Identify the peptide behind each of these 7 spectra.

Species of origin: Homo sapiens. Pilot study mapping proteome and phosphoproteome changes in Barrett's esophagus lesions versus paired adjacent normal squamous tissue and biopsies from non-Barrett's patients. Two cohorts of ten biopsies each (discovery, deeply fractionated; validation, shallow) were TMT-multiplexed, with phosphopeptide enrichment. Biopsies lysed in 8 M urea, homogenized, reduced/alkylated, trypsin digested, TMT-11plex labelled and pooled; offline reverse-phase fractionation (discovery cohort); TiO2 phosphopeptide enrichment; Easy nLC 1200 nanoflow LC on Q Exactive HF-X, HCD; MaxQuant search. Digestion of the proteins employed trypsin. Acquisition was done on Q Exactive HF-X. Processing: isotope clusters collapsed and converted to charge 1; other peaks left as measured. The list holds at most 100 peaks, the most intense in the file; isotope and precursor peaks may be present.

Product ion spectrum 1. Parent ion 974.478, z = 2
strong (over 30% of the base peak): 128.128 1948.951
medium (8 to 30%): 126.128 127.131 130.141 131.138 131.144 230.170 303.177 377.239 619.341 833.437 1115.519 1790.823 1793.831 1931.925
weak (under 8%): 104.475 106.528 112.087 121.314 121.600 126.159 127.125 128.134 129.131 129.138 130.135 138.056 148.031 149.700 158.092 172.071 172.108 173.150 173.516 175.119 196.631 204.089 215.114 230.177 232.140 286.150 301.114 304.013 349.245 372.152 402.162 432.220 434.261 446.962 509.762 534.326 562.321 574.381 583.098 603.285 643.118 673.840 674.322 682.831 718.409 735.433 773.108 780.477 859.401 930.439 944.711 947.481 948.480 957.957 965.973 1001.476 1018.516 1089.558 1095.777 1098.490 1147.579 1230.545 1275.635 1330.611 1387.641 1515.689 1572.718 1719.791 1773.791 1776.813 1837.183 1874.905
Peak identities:
- y1, 175.119
- y2, 232.140
- y3, 303.177
- y4, 432.220
- y6, 603.285
- y7, 674.322
- y9, 859.401
- y10, 930.439
- y11, 1001.476
- y12, 1115.519
- y13, 1230.545
- b1, 377.239
- b2, 434.261
- b3, 562.321
- b4, 619.341
- b5, 718.409
- b6, 833.437
- b7, 947.481
- b8, 1018.516
- b9, 1089.558
- y1-NH3, 158.092
- y2-NH3, 215.114
- y3-NH3, 286.150
- y12-NH3, 1098.490
- a1, 349.245
- a3, 534.326
- parent-NH3 2+, 965.973
- int DNA, 301.114
- int DNAA, 372.152
- imm. R-NH3, 112.087
- tag ion, 230.170
- reporter ion, 126.128
- reporter ion, 127.125
- reporter ion, 127.131
- reporter ion, 128.128
- reporter ion, 128.134
- reporter ion, 129.131
- reporter ion, 129.138
- reporter ion, 130.135
- reporter ion, 130.141
- reporter ion, 131.138
- reporter ion, 131.144
Potential peptides:
- [TMT6plex]-FGQGVDNAAGQAGNEAGR: almost certain
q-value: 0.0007
Measured neutral mass: 1946.941 Da

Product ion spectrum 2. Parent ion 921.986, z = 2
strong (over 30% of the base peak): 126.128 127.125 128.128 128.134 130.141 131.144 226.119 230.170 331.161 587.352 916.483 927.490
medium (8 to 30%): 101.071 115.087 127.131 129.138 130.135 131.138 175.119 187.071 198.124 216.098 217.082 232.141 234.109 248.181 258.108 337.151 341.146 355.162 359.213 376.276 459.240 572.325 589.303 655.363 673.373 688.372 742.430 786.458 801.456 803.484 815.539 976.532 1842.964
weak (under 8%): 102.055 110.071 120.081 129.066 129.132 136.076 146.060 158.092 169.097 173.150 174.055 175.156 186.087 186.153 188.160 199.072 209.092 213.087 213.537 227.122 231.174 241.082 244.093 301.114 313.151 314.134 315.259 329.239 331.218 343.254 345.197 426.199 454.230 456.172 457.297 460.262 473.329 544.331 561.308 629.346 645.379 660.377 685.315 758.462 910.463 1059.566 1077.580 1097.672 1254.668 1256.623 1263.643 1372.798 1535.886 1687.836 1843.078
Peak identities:
- y1, 175.119
- y2, 232.141
- y5, 587.352
- y8, 927.490
- y11, 1254.668
- b1, 359.213
- b2, 460.262
- b3, 589.303
- b4, 688.372
- b5, 801.456
- b6, 916.483
- b9, 1256.623
- y1-NH3, 158.092
- y8-NH3, 910.463
- a1, 331.218
- a3, 561.308
- a4, 660.377
- parent, 1842.964
- int DPQ, 341.146
- int IDPQ, 454.230
- int DPQD, 456.172
- imm. Q, 101.071
- imm. E, 102.055
- tag ion, 230.170
- reporter ion, 126.128
- reporter ion, 127.125
- reporter ion, 127.131
- reporter ion, 128.128
- reporter ion, 128.134
- reporter ion, 129.132
- reporter ion, 129.138
- reporter ion, 130.135
- reporter ion, 130.141
- reporter ion, 131.138
- reporter ion, 131.144
- tag ion isotope, 231.174
Potential peptides:
- [TMT6plex]-ETEVIDPQDLLEGR: almost certain
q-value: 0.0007
Measured neutral mass: 1841.957 Da

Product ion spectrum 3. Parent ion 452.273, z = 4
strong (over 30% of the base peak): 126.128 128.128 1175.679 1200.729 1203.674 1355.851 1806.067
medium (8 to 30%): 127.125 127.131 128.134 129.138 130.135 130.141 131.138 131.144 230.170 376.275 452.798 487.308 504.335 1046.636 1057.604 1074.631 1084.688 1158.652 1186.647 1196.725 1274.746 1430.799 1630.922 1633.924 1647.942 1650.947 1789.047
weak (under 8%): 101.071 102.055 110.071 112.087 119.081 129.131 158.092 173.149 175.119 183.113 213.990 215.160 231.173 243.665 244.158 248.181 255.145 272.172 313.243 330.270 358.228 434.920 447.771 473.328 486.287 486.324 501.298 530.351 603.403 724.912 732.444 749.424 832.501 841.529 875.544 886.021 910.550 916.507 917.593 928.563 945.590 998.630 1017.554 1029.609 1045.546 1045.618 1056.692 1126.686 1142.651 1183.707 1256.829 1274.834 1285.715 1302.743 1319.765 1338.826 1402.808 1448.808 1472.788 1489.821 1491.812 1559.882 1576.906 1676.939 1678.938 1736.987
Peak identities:
- y1, 376.275
- y2, 504.335
- y3, 603.403
- y4, 732.444
- b2, 501.298
- b4, 945.590
- b5, 1074.631
- b6, 1203.674
- b7, 1302.743
- b7 3+, 434.920
- b8, 1430.799
- y2-H2O, 486.324
- y2-NH3, 487.308
- y2-NH3 2+, 244.158
- b3-NH3, 841.529
- b4-NH3, 928.563
- b5-NH3, 1057.604
- b6-NH3, 1186.647
- b7-NH3, 1285.715
- a4, 917.593
- a5, 1046.636
- a6, 1175.679
- a7, 1274.746
- a8, 1402.808
- parent-H2O 4+, 447.771
- parent, 1806.067
- imm. Q, 101.071
- imm. E, 102.055
- imm. R-NH3, 112.087
- tag ion, 230.170
- reporter ion, 126.128
- reporter ion, 127.125
- reporter ion, 127.131
- reporter ion, 128.128
- reporter ion, 128.134
- reporter ion, 129.131
- reporter ion, 129.138
- reporter ion, 130.135
- reporter ion, 130.141
- reporter ion, 131.138
- reporter ion, 131.144
- tag ion isotope, 231.173
Potential peptides:
- [TMT6plex]-RDK[TMT6plex]SEEVQK[TMT6plex]: almost certain
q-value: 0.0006
Measured neutral mass: 1805.063 Da

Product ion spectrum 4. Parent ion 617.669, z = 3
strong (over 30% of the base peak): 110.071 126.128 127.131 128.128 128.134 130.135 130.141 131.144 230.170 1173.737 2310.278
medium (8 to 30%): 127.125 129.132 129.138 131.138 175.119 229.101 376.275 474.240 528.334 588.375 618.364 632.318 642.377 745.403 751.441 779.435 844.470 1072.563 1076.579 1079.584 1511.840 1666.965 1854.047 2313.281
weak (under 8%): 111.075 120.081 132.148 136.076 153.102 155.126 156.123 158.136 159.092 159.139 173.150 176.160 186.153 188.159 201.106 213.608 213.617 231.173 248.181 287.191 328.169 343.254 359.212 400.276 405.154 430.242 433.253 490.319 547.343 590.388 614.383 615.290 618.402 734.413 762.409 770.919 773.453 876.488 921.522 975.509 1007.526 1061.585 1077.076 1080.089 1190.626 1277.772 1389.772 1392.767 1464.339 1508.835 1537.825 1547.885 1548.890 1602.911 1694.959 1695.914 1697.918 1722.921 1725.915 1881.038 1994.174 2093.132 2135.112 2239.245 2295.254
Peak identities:
- y1, 175.119
- y5, 632.318
- y6, 745.403
- y7, 844.470
- y8, 975.509
- y9, 1072.563
- b1, 287.191
- b2, 400.276
- b3, 528.334
- b4, 642.377
- b5, 779.435
- b6, 876.488
- b7, 1007.526
- y3-NH3, 405.154
- y5-NH3, 615.290
- b5-NH3, 762.409
- a4, 614.383
- a5, 751.441
- int PMV, 328.169
- imm. H, 110.071
- tag ion, 230.170
- reporter ion, 126.128
- reporter ion, 127.125
- reporter ion, 127.131
- reporter ion, 128.128
- reporter ion, 128.134
- reporter ion, 129.132
- reporter ion, 129.138
- reporter ion, 130.135
- reporter ion, 130.141
- reporter ion, 131.138
- reporter ion, 131.144
- imm. H isotope, 111.075
- reporter ion isotope, 132.148
- tag ion isotope, 231.173
Potential peptides:
- [TMT6plex]-GLQNHPMVLPIC[Carbamidomethyl]SR: almost certain
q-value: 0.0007
Measured neutral mass: 1849.985 Da

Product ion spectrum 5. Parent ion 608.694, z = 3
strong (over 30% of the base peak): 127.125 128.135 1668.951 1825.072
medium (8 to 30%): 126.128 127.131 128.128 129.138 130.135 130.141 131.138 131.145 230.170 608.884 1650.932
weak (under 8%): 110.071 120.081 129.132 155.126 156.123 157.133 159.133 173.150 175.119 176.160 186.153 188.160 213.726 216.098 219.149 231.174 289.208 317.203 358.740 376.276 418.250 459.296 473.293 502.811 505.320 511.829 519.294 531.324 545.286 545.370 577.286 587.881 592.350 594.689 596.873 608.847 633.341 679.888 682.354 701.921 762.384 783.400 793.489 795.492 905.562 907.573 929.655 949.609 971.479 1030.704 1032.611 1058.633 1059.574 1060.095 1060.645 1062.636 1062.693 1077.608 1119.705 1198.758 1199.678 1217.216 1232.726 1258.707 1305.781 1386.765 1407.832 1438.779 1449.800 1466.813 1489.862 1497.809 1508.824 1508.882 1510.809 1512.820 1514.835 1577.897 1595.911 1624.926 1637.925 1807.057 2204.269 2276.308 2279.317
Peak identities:
- y1, 376.276
- y2, 505.320
- y3, 592.350
- y4, 949.609
- y5, 1062.693
- y7, 1305.781
- b1, 317.203
- b2, 418.250
- b3, 519.294
- b4, 633.341
- b5, 762.384
- b7, 1232.726
- y9-H2O, 1489.862
- a1, 289.208
- tag ion, 230.170
- reporter ion, 126.128
- reporter ion, 127.125
- reporter ion, 127.131
- reporter ion, 128.128
- reporter ion, 128.135
- reporter ion, 129.132
- reporter ion, 129.138
- reporter ion, 130.135
- reporter ion, 130.141
- reporter ion, 131.138
- reporter ion, 131.145
- tag ion isotope, 231.174
Potential peptides:
- [TMT6plex]-STTNELK[TMT6plex]SEK[TMT6plex]: highly likely
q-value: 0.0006
Measured neutral mass: 1823.060 Da

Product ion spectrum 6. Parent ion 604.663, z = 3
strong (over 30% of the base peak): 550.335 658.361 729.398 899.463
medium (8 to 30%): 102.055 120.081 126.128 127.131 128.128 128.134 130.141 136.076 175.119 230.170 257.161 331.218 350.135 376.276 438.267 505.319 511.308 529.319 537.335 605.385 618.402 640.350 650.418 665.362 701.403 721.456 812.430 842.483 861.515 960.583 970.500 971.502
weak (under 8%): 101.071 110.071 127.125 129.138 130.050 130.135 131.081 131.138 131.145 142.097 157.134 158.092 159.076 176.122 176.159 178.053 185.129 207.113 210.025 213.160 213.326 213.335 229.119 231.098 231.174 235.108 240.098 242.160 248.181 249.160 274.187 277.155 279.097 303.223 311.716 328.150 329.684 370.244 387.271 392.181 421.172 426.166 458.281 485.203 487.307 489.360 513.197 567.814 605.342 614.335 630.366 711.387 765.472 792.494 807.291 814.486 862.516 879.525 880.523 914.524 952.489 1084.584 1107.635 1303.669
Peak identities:
- y1, 175.119
- y2, 274.187
- y3, 387.271
- y4, 550.335
- y5, 665.362
- y6, 812.430
- y7, 899.463
- y8, 970.500
- b1, 331.218
- b3, 529.319
- b4, 658.361
- b5, 729.398
- b6, 842.483
- y1-NH3, 158.092
- y2-NH3, 257.161
- y3-NH3, 370.244
- y8-H2O, 952.489
- b3-H2O, 511.308
- b4-H2O, 640.350
- b5-H2O, 711.387
- a1, 303.223
- a4, 630.366
- a5, 701.403
- a6, 814.486
- int AS-CO, 131.081
- int AL-CO, 157.134
- int AS, 159.076
- int AL, 185.129
- int SF-CO, 207.113
- int IV, 213.160
- int TE, 231.098
- int SF, 235.108
- int YI-CO, 249.160
- int YI, 277.155
- int DY, 279.097
- int PTE, 328.150
- int SFD, 350.135
- int DYI, 392.181
- int ASFD, 421.172
- int FDY, 426.166
- int SFDY, 513.197
- imm. E, 102.055
- imm. F, 120.081
- imm. Y, 136.076
- tag ion, 230.170
- reporter ion, 126.128
- reporter ion, 127.125
- reporter ion, 127.131
- reporter ion, 128.128
- reporter ion, 128.134
- reporter ion, 129.138
- reporter ion, 130.135
- reporter ion, 130.141
- reporter ion, 131.138
- reporter ion, 131.145
- y1 isotope, 176.122
- tag ion isotope, 231.174
Potential peptides:
- [TMT6plex]-TPTEALASFDYIVR: almost certain
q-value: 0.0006
Measured neutral mass: 1810.967 Da

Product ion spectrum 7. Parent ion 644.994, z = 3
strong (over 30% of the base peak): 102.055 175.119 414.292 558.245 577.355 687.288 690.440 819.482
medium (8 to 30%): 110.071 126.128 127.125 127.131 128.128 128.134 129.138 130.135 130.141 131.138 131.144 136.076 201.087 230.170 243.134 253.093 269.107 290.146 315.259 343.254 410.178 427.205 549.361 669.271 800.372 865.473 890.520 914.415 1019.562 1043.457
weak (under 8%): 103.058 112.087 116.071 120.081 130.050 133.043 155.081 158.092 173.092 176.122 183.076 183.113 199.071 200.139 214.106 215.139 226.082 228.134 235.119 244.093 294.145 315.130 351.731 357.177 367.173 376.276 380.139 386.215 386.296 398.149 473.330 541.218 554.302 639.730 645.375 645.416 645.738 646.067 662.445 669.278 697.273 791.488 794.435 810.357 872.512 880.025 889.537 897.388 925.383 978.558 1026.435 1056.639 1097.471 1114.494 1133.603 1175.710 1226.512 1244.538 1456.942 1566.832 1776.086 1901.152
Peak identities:
- y1, 175.119
- y2, 290.146
- y3, 427.205
- y3 2+, 214.106
- y4, 558.245
- y5, 687.288
- y6, 800.372
- y7, 914.415
- y8, 1043.457
- y9, 1114.494
- b1, 343.254
- b2, 414.292
- b3, 577.355
- b4, 690.440
- b5, 819.482
- b6, 890.520
- b7, 1019.562
- b8, 1133.603
- y1-NH3, 158.092
- y3-NH3, 410.178
- y4-NH3, 541.218
- y5-H2O, 669.278
- y7-NH3, 897.388
- y8-NH3, 1026.435
- y9-NH3, 1097.471
- y10-NH3, 1226.512
- b6-H2O, 872.512
- a1, 315.259
- a2, 386.296
- a3, 549.361
- a4, 662.445
- a5, 791.488
- int EA-CO, 173.092
- int EA-H2O, 183.076
- int NL-CO, 200.139
- int EA, 201.087
- int LE-CO, 215.139
- int EN-H2O, 226.082
- int NL, 228.134
- int LE, 243.134
- int EN, 244.093
- int HD, 253.093
- int MH, 269.107
- int AEN, 315.130
- int ENL, 357.177
- int EMH-H2O, 380.139
- int EMH, 398.149
- imm. E, 102.055
- imm. H, 110.071
- imm. R-NH3, 112.087
- imm. Y, 136.076
- tag ion, 230.170
- reporter ion, 126.128
- reporter ion, 127.125
- reporter ion, 127.131
- reporter ion, 128.128
- reporter ion, 128.134
- reporter ion, 129.138
- reporter ion, 130.135
- reporter ion, 130.141
- reporter ion, 131.138
- reporter ion, 131.144
- imm. E isotope, 103.058
- y1 isotope, 176.122
Potential peptides:
- [TMT6plex]-IAYLEAENLEMHDR: almost certain
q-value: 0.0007
Measured neutral mass: 1931.960 Da